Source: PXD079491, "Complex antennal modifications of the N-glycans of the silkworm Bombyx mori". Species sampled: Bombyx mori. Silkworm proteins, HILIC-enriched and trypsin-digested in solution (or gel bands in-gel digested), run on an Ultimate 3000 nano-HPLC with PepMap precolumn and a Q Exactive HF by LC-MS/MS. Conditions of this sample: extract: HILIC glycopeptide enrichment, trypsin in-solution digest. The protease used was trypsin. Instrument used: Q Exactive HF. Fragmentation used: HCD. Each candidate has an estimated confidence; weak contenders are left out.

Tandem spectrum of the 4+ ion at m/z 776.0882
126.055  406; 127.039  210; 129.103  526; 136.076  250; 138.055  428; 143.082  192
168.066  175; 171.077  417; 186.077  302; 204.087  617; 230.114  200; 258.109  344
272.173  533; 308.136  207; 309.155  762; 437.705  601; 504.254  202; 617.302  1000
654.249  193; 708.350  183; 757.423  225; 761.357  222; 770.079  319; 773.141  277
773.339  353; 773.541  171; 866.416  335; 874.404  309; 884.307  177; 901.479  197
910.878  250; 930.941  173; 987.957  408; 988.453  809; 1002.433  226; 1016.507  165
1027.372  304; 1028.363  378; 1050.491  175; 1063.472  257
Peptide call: HNTEGDNDSGVDESTQGNDLN[+0.9840]GSPSSPNKK - 85%
Modified residues: deamidation on N21 | Matched intensity: 23% | Protein's organism: Bombyx mori | Measured neutral mass: 3100.324 Da | Order not shown by the fragments: H1-D6, N7-G10, S14-Q16, G17-L20, G22-S23, P24-K30
Peaks accounted for: y1-18 at 129.103, b6 at 654.249, y14(2+) at 708.350, y7 at 757.423, y17(2+) at 866.416, y9 at 901.479, y18(2+) at 930.941, y19(2+) at 988.453, y10 at 1016.507, b10 at 1027.372